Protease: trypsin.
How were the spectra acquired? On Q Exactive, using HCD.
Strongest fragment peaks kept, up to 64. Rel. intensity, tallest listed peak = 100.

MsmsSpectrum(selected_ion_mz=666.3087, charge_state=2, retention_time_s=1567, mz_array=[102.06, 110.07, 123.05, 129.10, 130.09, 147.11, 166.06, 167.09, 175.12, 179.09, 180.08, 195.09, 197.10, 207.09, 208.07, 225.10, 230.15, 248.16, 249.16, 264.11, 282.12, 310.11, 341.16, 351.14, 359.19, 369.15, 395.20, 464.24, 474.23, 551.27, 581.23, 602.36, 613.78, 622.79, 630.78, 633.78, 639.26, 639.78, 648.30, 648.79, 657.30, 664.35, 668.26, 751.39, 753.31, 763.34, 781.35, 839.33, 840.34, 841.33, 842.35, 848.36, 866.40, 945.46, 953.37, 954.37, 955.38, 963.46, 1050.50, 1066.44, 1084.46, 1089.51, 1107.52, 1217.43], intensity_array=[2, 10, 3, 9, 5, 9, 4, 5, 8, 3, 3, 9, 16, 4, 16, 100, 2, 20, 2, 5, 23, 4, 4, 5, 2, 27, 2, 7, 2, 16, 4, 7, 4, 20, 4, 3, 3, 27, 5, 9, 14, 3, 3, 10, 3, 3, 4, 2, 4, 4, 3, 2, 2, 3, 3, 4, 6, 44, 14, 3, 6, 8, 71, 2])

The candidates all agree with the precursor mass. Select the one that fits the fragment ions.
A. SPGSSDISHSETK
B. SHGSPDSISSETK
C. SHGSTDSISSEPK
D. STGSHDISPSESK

B, SHGSPDSISSETK. Number of matched b and y ions: 5 for A, 18 for B, 8 for C and 2 for D.

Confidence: confident, 99%
Explained peaks: 102.06 = immonium E, 110.07 = immonium H, 129.10 = y(1)-H2O, 130.09 = y(1)-NH3, 147.11 = y(1), 167.09 = int. HG-CO, 195.09 = int. HG, 197.10 = a(2), 207.09 = b(2)-H2O, 225.10 = b(2), 230.15 = y(2)-H2O, 248.16 = y(2), 264.11 = b(3)-H2O, 282.12 = b(3), 341.16 = a(4), 351.14 = b(4)-H2O, 359.19 = y(3)-H2O, 369.15 = b(4), 464.24 = y(4), 551.27 = y(5), 581.23 = b(6), 613.78 = y(12)-H2O 2+, 622.79 = y(12) 2+, 657.30 = precursor-H2O 2+, 664.35 = y(6), 668.26 = b(7), 751.39 = y(7), 763.34 = b(8)-H2O, 781.35 = b(8), 866.40 = y(8), 945.46 = y(9)-H2O, 963.46 = y(9), 1050.50 = y(10), 1066.44 = b(11)-H2O, 1084.46 = b(11), 1089.51 = y(11)-H2O, 1107.52 = y(11)